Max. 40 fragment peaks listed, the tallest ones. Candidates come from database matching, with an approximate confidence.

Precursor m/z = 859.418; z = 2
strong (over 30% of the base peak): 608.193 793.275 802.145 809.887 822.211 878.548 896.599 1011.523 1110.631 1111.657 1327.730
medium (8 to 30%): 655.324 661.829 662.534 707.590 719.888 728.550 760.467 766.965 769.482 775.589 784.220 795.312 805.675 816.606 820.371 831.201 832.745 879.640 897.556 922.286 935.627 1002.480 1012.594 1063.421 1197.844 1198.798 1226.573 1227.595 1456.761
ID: YVKTYKIDVSSNGED - highly likely
Modified residues: none; Calculated monoisotopic mass: 1716.8206 Da; Intensity explained: 27%; From protein: Neuropilin-1 (NRP1, O14786); Residues: 354-368; Protein's organism: Homo sapiens
Assignments:
608.193 y6
655.324 b5
719.888 b13-17^2
1011.523 b8
1063.421 y10
1110.631 b9
1226.573 y11
1227.595 y11+i

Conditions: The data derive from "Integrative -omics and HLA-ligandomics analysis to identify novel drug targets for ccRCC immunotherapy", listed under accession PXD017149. organism=Homo sapiens. HLA class I (W6/32) and class II (Tü39, L243) peptide complexes immunoaffinity purified from tissue; peptides analysed by reversed-phase nanoLC-MS/MS on LTQ Orbitrap, five technical replicates per sample; Proteome Discoverer search, unspecific cleavage, 5% FDR. Recorded for this sample: material: tumor tissue; clinical group: clear cell renal cell carcinoma; extract: HLA class II peptides (Tü39 and L243 immunoprecipitation). Note that the peptides were measured with no protease digestion. Which instrument and fragmentation? LTQ Orbitrap and CID.